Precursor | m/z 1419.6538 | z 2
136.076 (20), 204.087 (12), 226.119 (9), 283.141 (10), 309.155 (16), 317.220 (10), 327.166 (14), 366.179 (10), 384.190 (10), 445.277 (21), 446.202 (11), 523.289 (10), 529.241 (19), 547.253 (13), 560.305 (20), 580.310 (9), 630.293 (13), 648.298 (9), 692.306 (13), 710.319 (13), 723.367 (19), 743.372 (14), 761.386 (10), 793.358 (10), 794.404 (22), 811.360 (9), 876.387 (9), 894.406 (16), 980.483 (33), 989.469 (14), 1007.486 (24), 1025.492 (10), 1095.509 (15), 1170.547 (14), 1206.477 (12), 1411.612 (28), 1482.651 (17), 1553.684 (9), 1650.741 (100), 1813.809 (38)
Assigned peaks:
317.220	y3 +GIK
445.277	y4 +Q
560.305	y5 +D
723.367	y6 +Y
794.404	y7 +A
980.483	y8 +W
1095.509	y9 +D
1411.612	y13
1482.651	y14 +A
1553.684	y15 +A
1650.741	y16 +P
1813.809	y17 +Y
710.319	b7
811.360	b8 +T
1025.492	b10 +TI
692.306	b7-H2O
793.358	b8-H2O
894.406	b9-H2O
1007.486	b10-H2O
1170.547	b11-H2O
226.119	PGA internal
283.141	GPGA internal
327.166	PGAT internal
136.076	Imm-Y
Leading candidate: YTYGPGATTIYPAAGGSDDWAYDQGIK - high, 99%
PTMs: none; Mass error: +3.9 ppm; Bonds covered: 14 of 26; Protein: Carboxypeptidase B (Cpb1, B2RS76); Location: 344-370

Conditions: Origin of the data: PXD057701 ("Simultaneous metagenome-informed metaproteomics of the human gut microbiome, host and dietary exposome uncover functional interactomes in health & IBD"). The study's record names Homo sapiens and Mus musculus. The proteins had been digested by trypsin. Fragmented using HCD.